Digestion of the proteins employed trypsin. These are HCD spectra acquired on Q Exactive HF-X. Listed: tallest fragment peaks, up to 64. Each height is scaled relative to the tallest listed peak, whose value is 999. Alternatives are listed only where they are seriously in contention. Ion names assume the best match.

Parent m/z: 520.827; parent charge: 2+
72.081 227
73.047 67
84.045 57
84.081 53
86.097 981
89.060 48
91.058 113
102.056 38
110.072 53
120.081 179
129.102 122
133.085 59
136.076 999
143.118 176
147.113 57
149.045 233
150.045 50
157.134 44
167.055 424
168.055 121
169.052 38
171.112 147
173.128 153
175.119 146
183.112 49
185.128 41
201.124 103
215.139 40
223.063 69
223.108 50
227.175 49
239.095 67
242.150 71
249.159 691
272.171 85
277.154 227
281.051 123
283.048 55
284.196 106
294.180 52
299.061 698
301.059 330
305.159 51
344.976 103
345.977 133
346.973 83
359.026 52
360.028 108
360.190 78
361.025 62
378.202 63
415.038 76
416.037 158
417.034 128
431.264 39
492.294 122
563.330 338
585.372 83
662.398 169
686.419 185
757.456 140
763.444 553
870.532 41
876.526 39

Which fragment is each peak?
y1 at 175.119, y2 at 272.171, y5 at 585.372, y6 at 686.419, y7 at 757.456, y8 at 870.532, b2 at 171.112, b3 at 284.196, a2 at 143.118, imm L/I at 86.097

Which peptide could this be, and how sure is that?
GLLATSLLPR (0.99)
Probably mixed in: YLTVAAVFR, 2+, precursor 520.30. Ions: b2 at 277.154, b3 at 378.202, y4 at 492.294, y5 at 563.330, y6 at 662.398, y7 at 763.444, y8 at 876.526